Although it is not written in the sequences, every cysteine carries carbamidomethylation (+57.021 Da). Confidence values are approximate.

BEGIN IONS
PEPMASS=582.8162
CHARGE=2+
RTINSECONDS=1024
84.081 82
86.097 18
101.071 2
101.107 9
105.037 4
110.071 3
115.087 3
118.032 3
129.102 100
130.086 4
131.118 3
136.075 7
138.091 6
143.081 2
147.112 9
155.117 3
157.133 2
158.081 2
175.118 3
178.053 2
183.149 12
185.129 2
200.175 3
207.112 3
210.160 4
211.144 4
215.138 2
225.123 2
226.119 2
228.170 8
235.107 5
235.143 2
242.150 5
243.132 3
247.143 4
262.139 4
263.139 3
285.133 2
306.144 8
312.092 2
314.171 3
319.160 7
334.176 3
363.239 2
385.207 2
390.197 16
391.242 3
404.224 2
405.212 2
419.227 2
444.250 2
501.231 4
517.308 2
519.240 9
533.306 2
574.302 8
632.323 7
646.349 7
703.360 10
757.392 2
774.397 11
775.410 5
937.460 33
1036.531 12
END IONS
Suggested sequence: KVYAAIEAGDK [near certain, 99%]
Modified residues: none
Molecular formula: C52H85N13O17
Calculated monoisotopic mass: 1163.6186 Da
Precursor mass error: -0.7 ppm
Intensity explained: 78%
Bond coverage: 10 of 10
Residues whose order the peaks leave open: none
Annotation: [(129.102, "y1-H2O"), (84.081, "imm. K-NH3"), (937.460, "y9"), (86.097, "imm. L/I"), (390.197, "y4"), (1036.531, "y10"), (774.397, "y8"), (703.360, "y7"), (147.112, "y1"), (519.240, "y5"), (101.107, "a1"), (306.144, "internal-YAA"), (574.302, "precursor-NH3^2+"), (228.170, "b2"), (136.075, "imm. Y"), (319.160, "y3"), (632.323, "y6"), (211.144, "b2-NH3"), (130.086, "y1-NH3"), (210.160, "b2-H2O"), (262.139, "y2"), (501.231, "y5-H2O"), (200.175, "a2"), (334.176, "internal-VYA"), (314.171, "internal-AIE"), (385.207, "internal-AAIE"), (405.212, "internal-VYAA"), (419.227, "internal-YAAI"), (533.306, "b5"), (363.239, "a3")]

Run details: Cleavage enzyme: trypsin. The fragments were produced by HCD.